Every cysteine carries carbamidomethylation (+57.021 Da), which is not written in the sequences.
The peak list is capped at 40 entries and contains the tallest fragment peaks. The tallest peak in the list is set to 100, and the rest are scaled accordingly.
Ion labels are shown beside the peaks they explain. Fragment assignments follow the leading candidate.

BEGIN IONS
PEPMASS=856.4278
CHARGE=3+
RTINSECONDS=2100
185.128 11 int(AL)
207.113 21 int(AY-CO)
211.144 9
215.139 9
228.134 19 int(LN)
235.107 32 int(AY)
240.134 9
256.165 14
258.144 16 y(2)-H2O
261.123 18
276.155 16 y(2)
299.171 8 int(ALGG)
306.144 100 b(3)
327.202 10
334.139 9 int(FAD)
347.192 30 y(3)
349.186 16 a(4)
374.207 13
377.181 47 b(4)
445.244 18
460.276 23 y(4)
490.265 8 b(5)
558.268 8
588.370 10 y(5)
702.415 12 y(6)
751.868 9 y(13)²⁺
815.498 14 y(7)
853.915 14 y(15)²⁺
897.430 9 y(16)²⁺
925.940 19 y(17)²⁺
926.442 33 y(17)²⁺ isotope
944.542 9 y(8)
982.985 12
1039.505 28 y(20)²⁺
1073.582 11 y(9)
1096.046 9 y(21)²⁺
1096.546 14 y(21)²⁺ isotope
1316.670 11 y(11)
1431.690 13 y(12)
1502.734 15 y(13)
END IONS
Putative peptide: AAYALGGLGSGFADNEEELNKLAEK (almost certain, 99%)
Modified residues: none; Formula: C112H175N29O40; Share of listed intensity explained: 83%; Bond coverage: 17 of 24; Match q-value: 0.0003; Measured neutral mass: 2566.262 Da

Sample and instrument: The proteins had been digested by trypsin. Measured on Q Exactive (HCD).